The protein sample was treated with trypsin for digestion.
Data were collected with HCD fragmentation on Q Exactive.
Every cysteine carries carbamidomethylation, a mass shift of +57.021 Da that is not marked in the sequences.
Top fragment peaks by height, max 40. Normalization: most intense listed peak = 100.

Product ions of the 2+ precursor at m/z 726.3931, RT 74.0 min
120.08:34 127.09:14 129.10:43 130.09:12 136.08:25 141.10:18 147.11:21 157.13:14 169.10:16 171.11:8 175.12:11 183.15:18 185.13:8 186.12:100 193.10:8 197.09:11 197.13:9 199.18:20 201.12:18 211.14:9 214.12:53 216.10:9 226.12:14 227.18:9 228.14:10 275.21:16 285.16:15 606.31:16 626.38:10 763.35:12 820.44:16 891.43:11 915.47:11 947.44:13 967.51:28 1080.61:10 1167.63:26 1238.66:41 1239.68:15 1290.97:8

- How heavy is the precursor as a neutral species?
  1450.772 Da [(m/z − 1.00728) × 2].

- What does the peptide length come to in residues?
  13 amino acid residues.

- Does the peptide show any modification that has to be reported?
  No modifications to list.

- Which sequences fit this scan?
  NVASLFTLSEDKK - confident, 99%

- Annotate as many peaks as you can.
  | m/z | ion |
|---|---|
| 120.08 | Imm-F |
| 129.10 | y_1-H2O+ |
| 130.09 | y_1-NH3+ |
| 147.11 | y_1+ |
| 171.11 | int VA |
| 186.12 | a_2+ |
| 197.09 | b_2-NH3+ |
| 201.12 | int SL |
| 214.12 | b_2+ |
| 275.21 | y_2+ |
| 285.16 | b_3+ |
| 606.31 | y_5+ |
| 820.44 | y_7+ |
| 967.51 | y_8+ |
| 1080.61 | y_9+ |
| 1167.63 | y_10+ |
| 1238.66 | y_11+ |

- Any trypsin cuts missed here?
  1 (after K12).